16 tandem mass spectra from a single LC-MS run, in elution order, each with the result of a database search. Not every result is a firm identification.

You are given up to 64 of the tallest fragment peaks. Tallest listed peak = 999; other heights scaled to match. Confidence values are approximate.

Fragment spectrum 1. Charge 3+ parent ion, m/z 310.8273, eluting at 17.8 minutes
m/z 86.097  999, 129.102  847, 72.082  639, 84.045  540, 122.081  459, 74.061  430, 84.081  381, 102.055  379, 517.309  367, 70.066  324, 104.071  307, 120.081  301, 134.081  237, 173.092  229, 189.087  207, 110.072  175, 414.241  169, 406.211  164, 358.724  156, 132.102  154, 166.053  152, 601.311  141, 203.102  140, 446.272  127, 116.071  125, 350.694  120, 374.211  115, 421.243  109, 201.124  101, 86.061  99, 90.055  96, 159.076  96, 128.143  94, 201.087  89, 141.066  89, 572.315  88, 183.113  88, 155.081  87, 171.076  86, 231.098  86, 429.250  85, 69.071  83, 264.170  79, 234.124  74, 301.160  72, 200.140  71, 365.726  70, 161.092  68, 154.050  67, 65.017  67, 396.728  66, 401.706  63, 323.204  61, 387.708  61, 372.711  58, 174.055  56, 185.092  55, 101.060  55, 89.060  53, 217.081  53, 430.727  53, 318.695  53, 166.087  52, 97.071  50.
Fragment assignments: 166.05 = y1 +M[+15.9949], 601.31 = y5, 301.16 = y5(2+), 350.69 = y6(2+) +V, 231.10 = b2 +TE, 318.70 = y6-CH4SO(2+), 406.21 = y7-H2O(2+), 374.21 = b7-H2O(2+), 74.06 = a1, 203.10 = a2, 72.08 = immonium V, 84.05 = immonium E-H2O, 84.08 = immonium K-NH3, 86.10 = immonium L/I, 102.06 = immonium E, 110.07 = immonium H
What it could be:
  TEVGKHIM[+15.9949]	0.75

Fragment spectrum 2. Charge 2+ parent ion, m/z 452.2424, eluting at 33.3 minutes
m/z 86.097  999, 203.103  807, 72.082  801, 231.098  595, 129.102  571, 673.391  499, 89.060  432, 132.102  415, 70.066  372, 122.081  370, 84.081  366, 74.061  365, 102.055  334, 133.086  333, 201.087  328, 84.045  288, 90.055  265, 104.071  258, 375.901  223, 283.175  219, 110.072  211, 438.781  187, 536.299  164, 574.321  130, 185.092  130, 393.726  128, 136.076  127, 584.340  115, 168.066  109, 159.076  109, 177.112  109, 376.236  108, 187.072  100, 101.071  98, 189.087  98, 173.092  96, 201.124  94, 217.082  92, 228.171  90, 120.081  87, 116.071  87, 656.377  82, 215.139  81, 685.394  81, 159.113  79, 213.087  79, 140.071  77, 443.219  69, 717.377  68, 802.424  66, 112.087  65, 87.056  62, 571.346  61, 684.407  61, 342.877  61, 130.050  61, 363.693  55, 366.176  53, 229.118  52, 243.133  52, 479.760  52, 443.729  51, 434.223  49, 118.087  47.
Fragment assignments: 90.06 = y1 +A, 574.32 = y5, 673.39 = y6 +V, 802.42 = y7 +E, 231.10 = b2 +TE, 571.35 = b5 +VKI, 685.39 = b6 +N, 201.09 = y2-H2O, 213.09 = b2-H2O, 74.06 = a1, 203.10 = a2, 443.73 = prec-NH3(2+), 201.12 = internal EV-CO, 228.17 = internal VK, 229.12 = internal EV, 72.08 = immonium V, 84.05 = immonium E-H2O, 84.08 = immonium K-NH3, 86.10 = immonium L/I, 87.06 = immonium N, 102.06 = immonium E
What it could be:
  TEVKINEA	0.99
Modified residues: none
Monoisotopic mass: 902.4709 Da

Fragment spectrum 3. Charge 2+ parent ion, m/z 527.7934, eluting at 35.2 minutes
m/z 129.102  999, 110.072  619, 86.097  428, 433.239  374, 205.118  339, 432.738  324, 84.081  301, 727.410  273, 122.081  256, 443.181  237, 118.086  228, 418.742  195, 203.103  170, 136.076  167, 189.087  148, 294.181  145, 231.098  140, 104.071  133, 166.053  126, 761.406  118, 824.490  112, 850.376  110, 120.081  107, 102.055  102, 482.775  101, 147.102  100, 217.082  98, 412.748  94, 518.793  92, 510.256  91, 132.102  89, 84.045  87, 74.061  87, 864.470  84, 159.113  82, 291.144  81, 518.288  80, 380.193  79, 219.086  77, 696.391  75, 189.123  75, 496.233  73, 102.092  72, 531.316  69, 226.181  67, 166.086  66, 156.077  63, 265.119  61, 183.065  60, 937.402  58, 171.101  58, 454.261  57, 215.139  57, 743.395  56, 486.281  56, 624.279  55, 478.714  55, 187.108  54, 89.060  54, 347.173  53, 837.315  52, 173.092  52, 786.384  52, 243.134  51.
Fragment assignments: 166.09 = y1 +F, 294.18 = y2 +K, 696.39 = y6, 824.49 = y7 +K, 412.75 = y7(2+), 231.10 = b2 +TE, 761.41 = b7, 743.40 = b7-H2O, 74.06 = a1, 203.10 = a2, 518.79 = prec-H2O(2+), 84.05 = immonium E-H2O, 84.08 = immonium K-NH3, 102.06 = immonium E, 120.08 = immonium F
What it could be:
  TEKTTTVKF	0.90
Modified residues: none
Monoisotopic mass: 1053.5706 Da
From protein: Programmed cell death protein 5 (PDCD5, O14737)
Species: Homo sapiens

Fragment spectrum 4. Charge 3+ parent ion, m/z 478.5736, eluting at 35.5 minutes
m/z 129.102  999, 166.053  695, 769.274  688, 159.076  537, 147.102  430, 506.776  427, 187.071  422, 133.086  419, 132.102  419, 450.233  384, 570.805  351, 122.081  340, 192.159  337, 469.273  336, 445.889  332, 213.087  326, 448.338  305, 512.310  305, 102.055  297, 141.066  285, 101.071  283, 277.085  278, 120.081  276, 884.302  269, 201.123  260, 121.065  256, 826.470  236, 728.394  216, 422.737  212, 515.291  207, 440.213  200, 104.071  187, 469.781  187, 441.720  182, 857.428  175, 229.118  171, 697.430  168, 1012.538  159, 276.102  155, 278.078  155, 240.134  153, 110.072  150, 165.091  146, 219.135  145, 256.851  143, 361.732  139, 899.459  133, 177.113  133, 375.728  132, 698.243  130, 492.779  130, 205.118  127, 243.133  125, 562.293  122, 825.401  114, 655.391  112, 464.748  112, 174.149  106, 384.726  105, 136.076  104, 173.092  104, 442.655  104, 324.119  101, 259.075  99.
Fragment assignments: 166.05 = y1 +M[+15.9949], 899.46 = b7, 450.23 = b7(2+), 1012.54 = b8 +L, 506.78 = b8(2+), 570.81 = b9(2+) +Q, 276.10 = y2-H2O, 277.09 = y2-NH3, 240.13 = b2-H2O, 121.07 = b2-NH3(2+), 441.72 = b7-NH3(2+), 562.29 = b9-NH3(2+), 101.07 = immonium Q, 102.06 = immonium E
What it could be:
  KERLEQDLQQM[+15.9949]	0.90
Modified residues: oxidation on M11
Monoisotopic mass: 1432.6980 Da
From protein: Nucleoprotein TPR (TPR, P12270)
Species: Homo sapiens

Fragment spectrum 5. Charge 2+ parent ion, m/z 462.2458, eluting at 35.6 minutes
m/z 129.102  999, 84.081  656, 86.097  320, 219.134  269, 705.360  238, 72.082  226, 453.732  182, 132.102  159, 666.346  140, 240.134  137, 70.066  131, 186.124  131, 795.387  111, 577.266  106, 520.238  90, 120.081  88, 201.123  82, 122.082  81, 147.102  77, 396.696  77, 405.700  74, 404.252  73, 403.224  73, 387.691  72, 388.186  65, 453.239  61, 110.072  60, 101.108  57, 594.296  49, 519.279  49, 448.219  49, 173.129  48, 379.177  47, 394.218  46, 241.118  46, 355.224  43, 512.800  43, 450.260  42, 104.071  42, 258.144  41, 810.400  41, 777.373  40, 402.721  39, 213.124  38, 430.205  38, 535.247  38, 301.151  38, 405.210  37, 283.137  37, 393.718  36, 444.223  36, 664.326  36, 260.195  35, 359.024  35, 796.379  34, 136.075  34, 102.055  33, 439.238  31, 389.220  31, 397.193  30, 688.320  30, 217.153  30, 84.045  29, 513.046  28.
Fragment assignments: 132.10 = y1 +L, 219.13 = y2 +S, 404.25 = y4 +GK, 519.28 = y5 +D, 666.35 = y6 +F, 795.39 = y7 +E, 258.14 = b2 +KE, 405.21 = b3 +F, 520.24 = b4 +D, 577.27 = b5 +G, 705.36 = b6 +K, 396.70 = b7(2+) +S, 201.12 = y2-H2O, 777.37 = y7-H2O, 240.13 = b2-H2O, 241.12 = b2-NH3, 388.19 = b3-NH3, 688.32 = b6-NH3, 387.69 = b7-H2O(2+), 101.11 = a1, 453.24 = prec-H2O(2+), 453.73 = prec-NH3(2+), 186.12 = internal GK, 301.15 = internal DGK, 448.22 = internal FDGK, 84.05 = immonium E-H2O, 84.08 = immonium K-NH3, 86.10 = immonium L/I, 102.06 = immonium E, 120.08 = immonium F
What it could be:
  KEFDGKSL	0.99
Modified residues: none
Monoisotopic mass: 922.4760 Da

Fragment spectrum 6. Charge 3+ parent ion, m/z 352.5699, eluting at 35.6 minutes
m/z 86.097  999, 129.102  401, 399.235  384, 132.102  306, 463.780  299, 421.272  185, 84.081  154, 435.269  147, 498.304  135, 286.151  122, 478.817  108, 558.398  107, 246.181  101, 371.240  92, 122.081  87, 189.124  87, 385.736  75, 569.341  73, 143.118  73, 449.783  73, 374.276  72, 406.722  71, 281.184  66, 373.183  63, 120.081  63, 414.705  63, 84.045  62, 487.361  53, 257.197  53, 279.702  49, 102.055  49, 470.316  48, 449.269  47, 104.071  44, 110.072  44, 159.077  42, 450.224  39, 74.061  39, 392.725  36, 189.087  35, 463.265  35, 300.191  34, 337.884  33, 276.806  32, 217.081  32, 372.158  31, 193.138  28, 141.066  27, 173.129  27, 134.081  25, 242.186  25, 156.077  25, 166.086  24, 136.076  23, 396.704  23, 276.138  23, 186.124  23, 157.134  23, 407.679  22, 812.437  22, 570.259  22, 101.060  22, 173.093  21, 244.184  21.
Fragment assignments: 246.18 = y2 +KV, 374.28 = y3 +K, 487.36 = y4 +I, 244.18 = y4(2+), 558.40 = y5 +A, 279.70 = y5(2+), 286.15 = b2 +RE, 399.24 = b3 +L, 498.30 = b4 +V, 569.34 = b5 +A, 371.24 = a3, 84.05 = immonium E-H2O, 84.08 = immonium K-NH3, 86.10 = immonium L/I, 102.06 = immonium E
What it could be:
  RELVAIKKV	0.99
Modified residues: none
Monoisotopic mass: 1054.6863 Da
From protein: Glycogen synthase kinase-3 alpha (GSK3A, P49840)
Species: Homo sapiens

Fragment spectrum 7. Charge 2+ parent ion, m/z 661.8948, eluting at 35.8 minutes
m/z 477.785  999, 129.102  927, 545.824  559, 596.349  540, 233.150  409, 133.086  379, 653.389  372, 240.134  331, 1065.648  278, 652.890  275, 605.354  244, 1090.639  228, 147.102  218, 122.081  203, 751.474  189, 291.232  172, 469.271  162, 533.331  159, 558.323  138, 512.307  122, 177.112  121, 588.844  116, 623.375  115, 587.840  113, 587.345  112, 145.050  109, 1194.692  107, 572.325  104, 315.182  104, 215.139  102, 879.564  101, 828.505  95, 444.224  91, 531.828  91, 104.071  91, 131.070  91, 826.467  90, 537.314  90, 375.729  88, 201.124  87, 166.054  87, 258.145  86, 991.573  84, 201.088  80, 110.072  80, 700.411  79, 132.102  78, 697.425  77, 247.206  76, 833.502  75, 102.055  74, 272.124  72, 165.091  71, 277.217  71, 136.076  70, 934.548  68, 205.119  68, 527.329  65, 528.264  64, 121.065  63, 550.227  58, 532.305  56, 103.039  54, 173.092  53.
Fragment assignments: 132.10 = y1 +L, 233.15 = y2 +T, 623.38 = y5 +KYV, 751.47 = y6 +K, 879.56 = y7 +K, 1065.65 = y8 +W, 533.33 = y8(2+), 1194.69 = y9 +E, 258.15 = b2 +KE, 444.22 = b3 +W, 572.33 = b4 +K, 700.41 = b5 +K, 828.51 = b6 +K, 991.57 = b7 +Y, 1090.64 = b8 +V, 545.82 = b8(2+), 596.35 = b9(2+) +T, 215.14 = y2-H2O, 588.84 = y9-H2O(2+), 240.13 = b2-H2O, 537.31 = b8-NH3(2+), 587.35 = b9-H2O(2+), 587.84 = b9-NH3(2+), 652.89 = prec-H2O(2+), 653.39 = prec-NH3(2+), 201.12 = internal VT, 315.18 = internal WK, 102.06 = immonium E, 136.08 = immonium Y
What it could be:
  KEWKKKYVTL	0.99
Modified residues: none
Monoisotopic mass: 1321.7758 Da

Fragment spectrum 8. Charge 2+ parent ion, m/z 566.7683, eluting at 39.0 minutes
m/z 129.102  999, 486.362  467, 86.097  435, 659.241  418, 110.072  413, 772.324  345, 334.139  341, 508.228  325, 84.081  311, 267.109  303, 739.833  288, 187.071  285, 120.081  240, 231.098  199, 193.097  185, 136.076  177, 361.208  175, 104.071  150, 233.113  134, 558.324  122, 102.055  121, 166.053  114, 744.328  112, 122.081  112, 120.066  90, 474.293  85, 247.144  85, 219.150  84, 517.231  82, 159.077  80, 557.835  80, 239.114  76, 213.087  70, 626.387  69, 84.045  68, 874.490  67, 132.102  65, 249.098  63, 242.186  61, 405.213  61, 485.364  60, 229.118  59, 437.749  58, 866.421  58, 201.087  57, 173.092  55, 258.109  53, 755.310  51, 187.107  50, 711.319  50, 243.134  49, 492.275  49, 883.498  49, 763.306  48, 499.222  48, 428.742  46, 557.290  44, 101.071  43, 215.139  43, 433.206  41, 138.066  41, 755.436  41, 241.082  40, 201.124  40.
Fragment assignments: 233.11 = y2 +DV, 361.21 = y3 +K, 474.29 = y4 +I, 866.42 = y7 +YND, 267.11 = b2 +HE, 659.24 = b5 +YND, 772.32 = b6 +I, 508.23 = b8(2+) +KD, 249.10 = b2-H2O, 499.22 = b8-H2O(2+), 239.11 = a2, 744.33 = a6, 84.05 = immonium E-H2O, 84.08 = immonium K-NH3, 86.10 = immonium L/I, 102.06 = immonium E, 110.07 = immonium H, 136.08 = immonium Y
What it could be:
  HEYNDIKDV	0.99
Modified residues: none
Monoisotopic mass: 1131.5197 Da
From protein: DNA repair protein SWI5 homolog (SWI5, Q1ZZU3)
Species: Homo sapiens

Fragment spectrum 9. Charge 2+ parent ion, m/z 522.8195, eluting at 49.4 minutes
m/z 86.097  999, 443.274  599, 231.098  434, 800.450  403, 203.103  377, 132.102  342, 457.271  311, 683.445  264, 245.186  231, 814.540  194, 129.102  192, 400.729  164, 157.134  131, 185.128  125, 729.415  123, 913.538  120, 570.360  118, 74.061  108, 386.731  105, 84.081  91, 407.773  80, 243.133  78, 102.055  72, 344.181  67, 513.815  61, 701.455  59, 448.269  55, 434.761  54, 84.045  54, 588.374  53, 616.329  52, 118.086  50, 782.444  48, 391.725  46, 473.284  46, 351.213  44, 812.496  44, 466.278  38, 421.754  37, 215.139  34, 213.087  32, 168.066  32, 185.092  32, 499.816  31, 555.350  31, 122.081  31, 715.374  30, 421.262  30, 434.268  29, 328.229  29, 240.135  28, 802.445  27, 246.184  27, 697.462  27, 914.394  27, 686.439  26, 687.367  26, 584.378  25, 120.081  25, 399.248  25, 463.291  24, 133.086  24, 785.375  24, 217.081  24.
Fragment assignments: 132.10 = y1 +L, 245.19 = y2 +I, 686.44 = y6, 814.54 = y7 +K, 407.77 = y7(2+), 231.10 = b2 +TE, 616.33 = b5 +KKE, 729.42 = b6 +I, 800.45 = b7 +A, 400.73 = b7(2+), 913.54 = b8 +I, 457.27 = b8(2+), 463.29 = y8-H2O(2+), 213.09 = b2-H2O, 782.44 = b7-H2O, 391.73 = b7-H2O(2+), 448.27 = b8-H2O(2+), 74.06 = a1, 203.10 = a2, 513.82 = prec-H2O(2+), 157.13 = internal IA-CO, 185.13 = internal IA, 215.14 = internal EI-CO, 243.13 = internal EI, 84.05 = immonium E-H2O, 84.08 = immonium K-NH3, 86.10 = immonium L/I, 102.06 = immonium E
What it could be:
  TEKKEIAIL	0.99
Modified residues: none
Monoisotopic mass: 1043.6227 Da
From protein: Cell cycle progression protein 1 (CCPG1, Q9ULG6)
Species: Homo sapiens

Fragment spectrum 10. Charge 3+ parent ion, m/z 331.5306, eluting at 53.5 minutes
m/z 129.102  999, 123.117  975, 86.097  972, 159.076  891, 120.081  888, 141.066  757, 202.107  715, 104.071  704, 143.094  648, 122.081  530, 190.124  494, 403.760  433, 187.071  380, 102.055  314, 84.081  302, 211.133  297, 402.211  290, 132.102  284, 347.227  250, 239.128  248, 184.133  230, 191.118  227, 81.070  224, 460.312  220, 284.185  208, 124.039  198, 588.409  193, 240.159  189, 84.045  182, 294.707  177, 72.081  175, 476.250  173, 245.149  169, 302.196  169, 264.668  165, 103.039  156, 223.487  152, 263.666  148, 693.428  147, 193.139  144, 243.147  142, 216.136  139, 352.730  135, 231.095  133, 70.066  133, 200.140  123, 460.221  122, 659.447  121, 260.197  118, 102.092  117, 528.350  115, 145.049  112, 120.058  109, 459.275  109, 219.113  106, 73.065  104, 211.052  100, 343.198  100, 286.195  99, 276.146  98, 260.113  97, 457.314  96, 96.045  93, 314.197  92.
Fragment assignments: 132.10 = y1 +I, 260.20 = y2 +K, 347.23 = y3 +S, 460.31 = y4 +L, 588.41 = y5 +K, 294.71 = y5(2+), 659.45 = y6 +A, 403.76 = y7(2+) +F, 187.07 = b2 +GE, 286.20 = y5-NH3(2+), 459.28 = y8-H2O(2+), 159.08 = a2, 457.31 = internal KLSK, 476.25 = internal EFAK, 84.05 = immonium E-H2O, 84.08 = immonium K-NH3, 86.10 = immonium L/I, 102.06 = immonium E, 120.08 = immonium F
What it could be:
  GEFAKLSKI	0.99
Modified residues: none
Monoisotopic mass: 991.5702 Da
From protein: Structural maintenance of chromosomes protein 5 (SMC5, Q8IY18)
Species: Homo sapiens

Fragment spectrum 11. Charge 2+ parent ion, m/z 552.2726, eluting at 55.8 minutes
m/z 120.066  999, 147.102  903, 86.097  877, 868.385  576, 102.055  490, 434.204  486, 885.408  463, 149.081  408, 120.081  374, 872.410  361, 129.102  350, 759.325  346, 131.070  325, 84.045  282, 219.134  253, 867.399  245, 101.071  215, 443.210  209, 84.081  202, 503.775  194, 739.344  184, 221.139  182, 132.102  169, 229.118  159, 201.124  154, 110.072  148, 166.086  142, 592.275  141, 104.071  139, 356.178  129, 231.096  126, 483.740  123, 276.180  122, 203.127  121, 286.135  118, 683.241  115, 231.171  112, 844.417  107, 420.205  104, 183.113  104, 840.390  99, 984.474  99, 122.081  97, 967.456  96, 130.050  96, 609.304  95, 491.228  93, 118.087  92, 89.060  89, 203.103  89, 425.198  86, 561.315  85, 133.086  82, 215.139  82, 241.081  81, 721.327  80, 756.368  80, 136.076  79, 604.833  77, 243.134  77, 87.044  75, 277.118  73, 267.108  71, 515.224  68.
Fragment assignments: 120.07 = y1 +T, 219.13 = y2 +V, 609.30 = b5, 756.37 = b6 +F, 885.41 = b7 +E, 443.21 = b7(2+), 984.47 = b8 +V, 102.06 = y1-H2O, 201.12 = y2-H2O, 241.08 = b2-NH3, 491.23 = b4-NH3, 592.28 = b5-NH3, 739.34 = b6-NH3, 867.40 = b7-H2O, 868.39 = b7-NH3, 434.20 = b7-H2O(2+), 967.46 = b8-NH3, 483.74 = b8-H2O(2+), 101.07 = a1, 215.14 = internal EL-CO, 229.12 = internal EV, 243.13 = internal EL, 277.12 = internal FE, 515.22 = internal HTFE, 84.05 = immonium E-H2O, 86.10 = immonium L/I, 110.07 = immonium H, 120.08 = immonium F
What it could be:
  QELHTFEVT	0.98
Modified residues: none
Monoisotopic mass: 1102.5295 Da
From protein: Ubiquitin-like FUBI-ribosomal protein eS30 fusion protein (FAU, P62861)
Species: Homo sapiens

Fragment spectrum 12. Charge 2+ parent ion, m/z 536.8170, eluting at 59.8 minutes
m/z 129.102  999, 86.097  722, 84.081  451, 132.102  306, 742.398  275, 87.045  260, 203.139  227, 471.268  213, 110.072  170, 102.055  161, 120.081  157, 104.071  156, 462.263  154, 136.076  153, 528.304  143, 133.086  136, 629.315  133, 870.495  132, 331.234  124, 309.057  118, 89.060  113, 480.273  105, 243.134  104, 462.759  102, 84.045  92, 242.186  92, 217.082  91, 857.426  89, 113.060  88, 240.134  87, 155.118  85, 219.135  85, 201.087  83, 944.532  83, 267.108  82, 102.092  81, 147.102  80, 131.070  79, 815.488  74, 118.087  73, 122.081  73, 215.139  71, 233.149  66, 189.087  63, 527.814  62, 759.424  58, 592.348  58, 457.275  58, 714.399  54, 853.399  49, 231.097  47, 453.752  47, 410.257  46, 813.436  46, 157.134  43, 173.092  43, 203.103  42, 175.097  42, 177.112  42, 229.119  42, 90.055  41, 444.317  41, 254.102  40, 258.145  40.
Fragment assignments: 132.10 = y1 +L, 203.14 = y2 +A, 331.23 = y3 +K, 444.32 = y4 +L, 815.49 = y7 +EEI, 944.53 = y8 +E, 258.15 = b2 +KE, 629.32 = b5 +EEI, 742.40 = b6 +L, 870.50 = b7 +K, 471.27 = b8(2+) +A, 240.13 = b2-H2O, 462.26 = b8-H2O(2+), 462.76 = b8-NH3(2+), 714.40 = a6, 527.81 = prec-H2O(2+), 528.30 = prec-NH3(2+), 84.05 = immonium E-H2O, 84.08 = immonium K-NH3, 86.10 = immonium L/I, 102.06 = immonium E
What it could be:
  KEEEILKAL	0.99
Modified residues: none
Monoisotopic mass: 1071.6176 Da
From protein: Ribonucleases P/MRP protein subunit POP1 (POP1, Q99575)
Species: Homo sapiens

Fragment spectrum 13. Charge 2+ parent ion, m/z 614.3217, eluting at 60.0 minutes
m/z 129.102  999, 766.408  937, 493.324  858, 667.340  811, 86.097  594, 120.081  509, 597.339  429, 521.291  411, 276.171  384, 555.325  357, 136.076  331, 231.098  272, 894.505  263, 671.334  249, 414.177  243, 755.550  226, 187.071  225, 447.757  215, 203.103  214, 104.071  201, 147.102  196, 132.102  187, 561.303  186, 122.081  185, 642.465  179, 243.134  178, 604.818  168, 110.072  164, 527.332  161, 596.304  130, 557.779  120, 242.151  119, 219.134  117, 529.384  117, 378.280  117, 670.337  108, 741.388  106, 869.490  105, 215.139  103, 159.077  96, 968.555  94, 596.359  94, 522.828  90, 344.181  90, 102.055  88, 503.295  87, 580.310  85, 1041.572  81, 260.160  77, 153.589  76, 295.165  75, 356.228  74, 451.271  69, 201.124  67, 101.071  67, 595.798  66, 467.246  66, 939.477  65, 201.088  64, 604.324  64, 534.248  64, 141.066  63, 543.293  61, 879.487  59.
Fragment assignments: 132.10 = y1 +L, 295.17 = y2 +Y, 451.27 = y3 +R, 580.31 = y4 +E, 667.34 = y5 +S, 766.41 = y6 +V, 894.51 = y7 +K, 447.76 = y7(2+), 1041.57 = y8 +F, 521.29 = y8(2+), 187.07 = b2 +GE, 561.30 = b5 +FKV, 467.25 = b8(2+) +SER, 543.29 = b5-H2O, 159.08 = a2, 86.10 = immonium L/I, 102.06 = immonium E, 120.08 = immonium F, 136.08 = immonium Y
What it could be:
  GEFKVSERYL	0.99
Modified residues: none
Monoisotopic mass: 1226.6295 Da
From protein: Branched-chain-amino-acid aminotransferase, cytosolic (BCAT1, P54687)
Species: Homo sapiens

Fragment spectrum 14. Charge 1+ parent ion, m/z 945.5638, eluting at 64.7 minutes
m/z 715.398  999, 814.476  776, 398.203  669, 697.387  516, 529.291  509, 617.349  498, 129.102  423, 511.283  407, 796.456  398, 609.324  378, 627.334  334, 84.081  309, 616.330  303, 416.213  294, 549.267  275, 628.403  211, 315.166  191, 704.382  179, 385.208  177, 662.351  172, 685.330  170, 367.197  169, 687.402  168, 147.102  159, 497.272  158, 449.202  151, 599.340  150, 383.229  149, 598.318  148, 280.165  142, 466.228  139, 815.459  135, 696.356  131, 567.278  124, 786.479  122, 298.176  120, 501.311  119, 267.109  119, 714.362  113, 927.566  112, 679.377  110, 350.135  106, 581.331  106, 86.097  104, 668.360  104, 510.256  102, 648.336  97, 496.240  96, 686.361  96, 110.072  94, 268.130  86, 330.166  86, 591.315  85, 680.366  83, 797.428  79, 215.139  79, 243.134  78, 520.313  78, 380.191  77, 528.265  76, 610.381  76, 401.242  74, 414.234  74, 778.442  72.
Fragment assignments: 315.17 = b3 +GEK, 416.21 = b4 +T, 616.33 = b6 +IS, 715.40 = b7 +V, 398.20 = b4-H2O, 511.28 = b5-H2O, 598.32 = b6-H2O, 697.39 = b7-H2O, 796.46 = b8-H2O, 687.40 = a7, 215.14 = internal TI, 401.24 = internal TISV, 84.08 = immonium K-NH3, 86.10 = immonium L/I
What it could be:
  GEKTISVVL	0.99
Modified residues: none
Monoisotopic mass: 944.5542 Da
From protein: DNA repair protein XRCC1 (XRCC1, P18887)
Species: Homo sapiens

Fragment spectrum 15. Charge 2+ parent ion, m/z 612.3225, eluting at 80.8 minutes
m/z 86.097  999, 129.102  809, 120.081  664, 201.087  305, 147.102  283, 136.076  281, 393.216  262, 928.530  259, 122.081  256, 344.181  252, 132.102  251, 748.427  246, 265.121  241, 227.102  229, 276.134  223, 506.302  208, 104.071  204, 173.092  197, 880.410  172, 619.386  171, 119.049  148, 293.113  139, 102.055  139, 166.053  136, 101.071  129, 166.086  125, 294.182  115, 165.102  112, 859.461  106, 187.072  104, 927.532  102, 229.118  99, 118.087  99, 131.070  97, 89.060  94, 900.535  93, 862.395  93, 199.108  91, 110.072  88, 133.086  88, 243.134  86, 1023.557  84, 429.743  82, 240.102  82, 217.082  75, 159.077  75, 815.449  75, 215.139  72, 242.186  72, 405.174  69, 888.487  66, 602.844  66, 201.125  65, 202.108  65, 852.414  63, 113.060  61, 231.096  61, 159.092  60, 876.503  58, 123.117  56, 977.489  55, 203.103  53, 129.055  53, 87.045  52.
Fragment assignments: 166.05 = y1 +M[+15.9949], 265.12 = y2 +V, 393.22 = y3 +K, 506.30 = y4 +L, 619.39 = y5 +L, 748.43 = y6 +E, 1023.56 = y8 +FQ, 201.09 = b2 +AE, 201.13 = y2-CH4SO, 859.46 = y7-NH3, 429.74 = y7-H2O(2+), 173.09 = a2, 405.17 = internal EFQ, 86.10 = immonium L/I, 101.07 = immonium Q, 102.06 = immonium E, 120.08 = immonium F
What it could be:
  AEFQELLKVM[+15.9949]	0.99
Modified residues: oxidation on M10
Monoisotopic mass: 1222.6268 Da
From protein: Protein MIX23 (MIX23, Q4VC31)
Species: Homo sapiens

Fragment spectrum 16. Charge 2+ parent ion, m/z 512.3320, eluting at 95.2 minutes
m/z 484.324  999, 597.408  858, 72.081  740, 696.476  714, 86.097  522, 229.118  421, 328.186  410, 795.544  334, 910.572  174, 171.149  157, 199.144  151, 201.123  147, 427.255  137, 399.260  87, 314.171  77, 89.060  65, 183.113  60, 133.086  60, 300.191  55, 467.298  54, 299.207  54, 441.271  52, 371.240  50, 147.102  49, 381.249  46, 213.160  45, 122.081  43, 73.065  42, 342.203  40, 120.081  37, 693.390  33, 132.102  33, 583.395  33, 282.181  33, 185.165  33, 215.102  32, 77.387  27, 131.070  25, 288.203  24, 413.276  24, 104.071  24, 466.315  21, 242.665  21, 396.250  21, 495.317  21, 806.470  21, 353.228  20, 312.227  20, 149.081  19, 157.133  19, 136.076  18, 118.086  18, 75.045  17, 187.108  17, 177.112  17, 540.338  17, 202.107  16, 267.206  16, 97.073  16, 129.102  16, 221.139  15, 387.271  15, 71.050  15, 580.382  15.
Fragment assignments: 132.10 = y1 +L, 288.20 = y2 +R, 387.27 = y3 +V, 484.32 = y4 +P, 242.67 = y4(2+), 597.41 = y5 +L, 299.21 = y5(2+), 696.48 = y6 +V, 795.54 = y7 +V, 910.57 = y8 +D, 229.12 = b2 +LD, 328.19 = b3 +V, 427.26 = b4 +V, 540.34 = b5 +L, 466.32 = y4-H2O, 467.30 = y4-NH3, 580.38 = y5-NH3, 201.12 = a2, 300.19 = a3, 399.26 = a4, 171.15 = internal VV-CO, 185.17 = internal VL-CO, 187.11 = internal DV-CO, 199.14 = internal VV, 213.16 = internal VL, 215.10 = internal DV, 312.23 = internal VVL, 314.17 = internal DVV, 353.23 = internal PVR, 72.08 = immonium V, 86.10 = immonium L/I
What it could be:
  LDVVLPVRL	0.99
Modified residues: none
Monoisotopic mass: 1022.6488 Da
From protein: Free fatty acid receptor 2 (FFAR2, O15552)
Species: Homo sapiens

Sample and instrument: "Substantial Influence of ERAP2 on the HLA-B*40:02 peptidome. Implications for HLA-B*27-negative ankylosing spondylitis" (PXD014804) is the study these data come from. The sample material stems from Homo sapiens. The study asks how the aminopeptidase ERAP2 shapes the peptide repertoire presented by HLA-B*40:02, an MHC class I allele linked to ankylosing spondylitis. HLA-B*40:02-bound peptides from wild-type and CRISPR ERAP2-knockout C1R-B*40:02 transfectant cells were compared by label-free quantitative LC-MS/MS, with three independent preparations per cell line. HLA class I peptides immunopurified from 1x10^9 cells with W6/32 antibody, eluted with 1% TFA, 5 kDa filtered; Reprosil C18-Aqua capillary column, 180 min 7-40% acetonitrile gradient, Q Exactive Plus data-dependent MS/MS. Conditions of this sample: strain: HMy2.C1R transfected with HLA-B*40:02; material: B lymphoblastoid cells; extract: HLA class I-bound peptides (W6/32 immunoaffinity, acid elution). Digestion protocol: none (no protease). Fragmentation was carried out by HCD.